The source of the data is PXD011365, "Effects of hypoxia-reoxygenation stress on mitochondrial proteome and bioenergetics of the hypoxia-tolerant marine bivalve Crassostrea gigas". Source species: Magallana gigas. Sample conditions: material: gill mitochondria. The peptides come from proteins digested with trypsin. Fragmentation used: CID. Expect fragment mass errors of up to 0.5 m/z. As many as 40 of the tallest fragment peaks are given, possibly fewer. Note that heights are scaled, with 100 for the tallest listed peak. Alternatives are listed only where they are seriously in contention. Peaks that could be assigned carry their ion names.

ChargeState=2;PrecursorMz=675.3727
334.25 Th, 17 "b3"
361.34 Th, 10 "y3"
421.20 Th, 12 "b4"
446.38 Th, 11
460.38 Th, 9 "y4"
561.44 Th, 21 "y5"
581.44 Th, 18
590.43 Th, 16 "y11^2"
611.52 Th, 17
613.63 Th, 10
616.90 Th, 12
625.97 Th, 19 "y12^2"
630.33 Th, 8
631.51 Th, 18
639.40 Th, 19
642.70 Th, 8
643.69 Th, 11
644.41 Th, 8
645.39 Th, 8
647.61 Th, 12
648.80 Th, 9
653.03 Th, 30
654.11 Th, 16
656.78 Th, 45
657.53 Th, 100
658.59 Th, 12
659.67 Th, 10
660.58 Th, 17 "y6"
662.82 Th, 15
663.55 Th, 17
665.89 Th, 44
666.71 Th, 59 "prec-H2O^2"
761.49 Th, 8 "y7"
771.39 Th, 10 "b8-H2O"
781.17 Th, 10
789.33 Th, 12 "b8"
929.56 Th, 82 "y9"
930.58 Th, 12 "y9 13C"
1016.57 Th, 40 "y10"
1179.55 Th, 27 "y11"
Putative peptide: VAM(diox)SPATVTVLTK - 90%
Formula: C58H104N14O20S
Theoretical neutral mass: 1348.7272 Da
Precursor error: +2.7 ppm
Intensity explained: 44%
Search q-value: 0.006
From protein: NAD(P) transhydrogenase, mitochondrial (CGI_10012611, K1QU53)
Protein's organism: Magallana gigas
Observed mass: 1348.731 Da
Order not fixed by the main ion series: P5-A6, L11-K13